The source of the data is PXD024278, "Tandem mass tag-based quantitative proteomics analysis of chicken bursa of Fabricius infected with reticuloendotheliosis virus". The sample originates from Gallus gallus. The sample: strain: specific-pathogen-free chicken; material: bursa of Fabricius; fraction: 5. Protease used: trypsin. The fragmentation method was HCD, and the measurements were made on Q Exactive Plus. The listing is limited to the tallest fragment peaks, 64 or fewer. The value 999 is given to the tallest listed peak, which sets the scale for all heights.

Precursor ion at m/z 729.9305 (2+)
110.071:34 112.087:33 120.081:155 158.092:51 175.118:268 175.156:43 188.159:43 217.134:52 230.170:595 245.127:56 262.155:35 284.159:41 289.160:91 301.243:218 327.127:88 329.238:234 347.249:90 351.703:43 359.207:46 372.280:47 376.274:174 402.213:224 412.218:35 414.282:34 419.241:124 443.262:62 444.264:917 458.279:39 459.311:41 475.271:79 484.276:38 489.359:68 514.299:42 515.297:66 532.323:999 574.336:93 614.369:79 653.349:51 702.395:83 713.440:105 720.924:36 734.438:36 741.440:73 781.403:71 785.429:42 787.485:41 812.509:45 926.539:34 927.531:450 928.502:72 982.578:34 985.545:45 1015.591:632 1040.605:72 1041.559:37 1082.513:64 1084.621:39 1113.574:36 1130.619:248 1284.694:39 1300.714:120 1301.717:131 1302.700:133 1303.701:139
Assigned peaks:
- 175.118: y1
- 419.241: y3
- 532.323: y4
- 1015.591: y9
- 1130.619: y10
- 329.238: b1
- 444.264: b2
- 614.369: b4
- 713.440: b5
- 812.509: b6
- 927.531: b7
- 158.092: y1-NH3
- 402.213: y3-NH3
- 515.297: y4-NH3
- 301.243: a1
- 720.924: precursor-H2O^2
- 217.134: internal PF-CO
- 245.127: internal PF
- 112.087: imm. R-NH3
- 120.081: imm. F
- 230.170: cleaved tag
Candidate sequences:
* [TMT6plex]-VN[Deamidated]GIVVDLPFR (0.99)
Formula: C65[13C]4H112N15[15N]O18
Theoretical neutral mass: 1457.8445 Da
Error: +1.3 ppm
Intensity explained: 67%
Cleavages seen: 8 of 10
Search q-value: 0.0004
Protein match: VWFD domain-containing protein (LOC429249, A0A8V0X6K1)
Residues: 2104-2114
Species: Gallus gallus
Measured neutral mass: 1457.846 Da
Residues the ladder does not order: G3-I4, P9-F10